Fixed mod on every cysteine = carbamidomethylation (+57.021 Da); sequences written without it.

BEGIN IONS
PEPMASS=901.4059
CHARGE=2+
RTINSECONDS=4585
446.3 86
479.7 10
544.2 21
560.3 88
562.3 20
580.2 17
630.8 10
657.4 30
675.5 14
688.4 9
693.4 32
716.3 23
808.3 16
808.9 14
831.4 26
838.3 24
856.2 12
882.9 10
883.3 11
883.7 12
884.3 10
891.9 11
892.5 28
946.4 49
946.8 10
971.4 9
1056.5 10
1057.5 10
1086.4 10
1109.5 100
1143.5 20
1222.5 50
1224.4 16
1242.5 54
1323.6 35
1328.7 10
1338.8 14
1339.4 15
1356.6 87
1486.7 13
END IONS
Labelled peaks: y4 at 446.3; y5 +N at 560.3; y7 +GV at 716.3; y8 +D at 831.4; y9 +D at 946.4; y10 +Y at 1109.5; y11 +L at 1222.5; y12 +T at 1323.6; y13 +Y at 1486.7; y14(2+) +E at 808.3; b5 at 580.2; b6 +L at 693.4; b8 +YD at 971.4; b9 +D at 1086.4; b10 +G at 1143.5; b11 +V at 1242.5; b12 +N at 1356.6; b5-H2O at 562.3; b7-H2O at 838.3; b11-H2O at 1224.4; p-H2O(2+) at 892.5
Peptide candidates:
* SVEYTLYDDGVNPDSK - almost certain
PTMs: none; Molecular formula: C78H116N18O31; Monoisotopic mass: 1800.8054 Da; Precursor mass error: -4.5 ppm; Matched intensity: 77%; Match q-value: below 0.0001; Protein: Uncharacterized protein (AB1Y20_002799, A0AB34JA02); Protein's organism: Prymnesium parvum; Observed mass: 1800.797 Da; Order not fixed by the main ion series: S1-V2, P13-K16

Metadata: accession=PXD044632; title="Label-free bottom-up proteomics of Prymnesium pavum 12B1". The material is from Prymnesium parvum. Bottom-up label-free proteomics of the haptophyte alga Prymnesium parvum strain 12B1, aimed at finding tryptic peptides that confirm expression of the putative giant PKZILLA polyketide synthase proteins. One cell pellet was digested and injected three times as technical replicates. Recorded for this sample: strain: 12B1; material: lyophilized cell pellet; extract: tryptic peptides (urea/SDS lysate). The peptides result from digestion with trypsin. Data were collected with CID fragmentation on Orbitrap Fusion. Expect fragment mass errors of up to 0.5 m/z.